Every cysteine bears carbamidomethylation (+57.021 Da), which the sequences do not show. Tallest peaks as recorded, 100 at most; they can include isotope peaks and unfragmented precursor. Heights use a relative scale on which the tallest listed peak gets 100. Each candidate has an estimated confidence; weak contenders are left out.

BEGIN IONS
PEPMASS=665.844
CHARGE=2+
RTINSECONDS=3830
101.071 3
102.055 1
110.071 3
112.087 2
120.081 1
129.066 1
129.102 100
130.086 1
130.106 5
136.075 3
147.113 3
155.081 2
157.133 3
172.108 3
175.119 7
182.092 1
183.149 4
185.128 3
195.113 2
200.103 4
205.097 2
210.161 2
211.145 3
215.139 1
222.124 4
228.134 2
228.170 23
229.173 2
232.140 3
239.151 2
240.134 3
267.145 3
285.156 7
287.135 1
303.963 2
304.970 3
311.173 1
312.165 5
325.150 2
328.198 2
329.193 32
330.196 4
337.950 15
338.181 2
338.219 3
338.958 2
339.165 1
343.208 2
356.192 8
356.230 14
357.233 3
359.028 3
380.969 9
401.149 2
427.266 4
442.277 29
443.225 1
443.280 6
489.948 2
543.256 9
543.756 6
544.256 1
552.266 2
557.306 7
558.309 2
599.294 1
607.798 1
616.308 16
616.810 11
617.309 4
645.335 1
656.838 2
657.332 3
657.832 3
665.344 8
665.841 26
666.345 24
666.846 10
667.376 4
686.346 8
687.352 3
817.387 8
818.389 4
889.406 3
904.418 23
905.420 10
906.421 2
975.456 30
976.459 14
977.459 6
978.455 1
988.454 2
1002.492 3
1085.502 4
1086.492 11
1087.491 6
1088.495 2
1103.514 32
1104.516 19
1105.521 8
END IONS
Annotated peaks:
mz,ion
175.119,y(1)
232.140,y(2)
329.193,y(3)
442.277,y(4)
557.306,y(5)
686.346,y(6)
817.387,y(7)
904.418,y(8)
975.456,y(9)
1103.514,y(10)
552.266,y(10) 2+
616.308,y(11) 2+
228.170,b(2)
356.230,b(3)
427.266,b(4)
645.335,b(6)
889.406,b(8)
1002.492,b(9)
312.165,y(3)-NH3
1085.502,y(10)-H2O
1086.492,y(10)-NH3
543.256,y(10)-H2O 2+
607.798,y(11)-NH3 2+
210.161,b(2)-H2O
211.145,b(2)-NH3
338.219,b(3)-H2O
656.838,precursor-H2O 2+
657.332,precursor-NH3 2+
665.841,precursor 2+
155.081,int(PG)
172.108,int(QA-CO)
200.103,int(QA)
287.135,int(QAS)
328.198,int(KQA)
101.071,Imm-Q
102.055,Imm-E
112.087,Imm-R-NH3
229.173,b(2) 13C
330.196,y(3) 13C
357.233,b(3) 13C
443.280,y(4) 13C
543.756,y(10)-H2O 2+ 13C
544.256,y(10)-H2O 2+ 13C2
558.309,y(5) 13C
616.810,y(11) 2+ 13C
617.309,y(11) 2+ 13C2
657.832,precursor-NH3 2+ 13C
666.345,precursor 2+ 13C
666.846,precursor 2+ 13C2
687.352,y(6) 13C
818.389,y(7) 13C
905.420,y(8) 13C
906.421,y(8) 13C2
976.459,y(9) 13C
977.459,y(9) 13C2
978.455,y(9) 13C3
1087.491,y(10)-NH3 13C
1088.495,y(10)-NH3 13C2
1104.516,y(10) 13C
1105.521,y(10) 13C2
Best candidate: VKQASMEDIPGR
ID confidence: 0.99
Calculated monoisotopic mass: 1329.6711 Da | Explained intensity: 68% | Bonds covered: 11 of 11 | Protein: Latexin (LXN, Q9BS40) | Protein positions: 37-48 | Protein's organism: Homo sapiens | Neutral mass: 1329.673 Da | Residues the ladder does not order: none

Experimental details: Sample organism: Homo sapiens. Proteins were subjected to digestion with trypsin. Method used for fragmentation: HCD.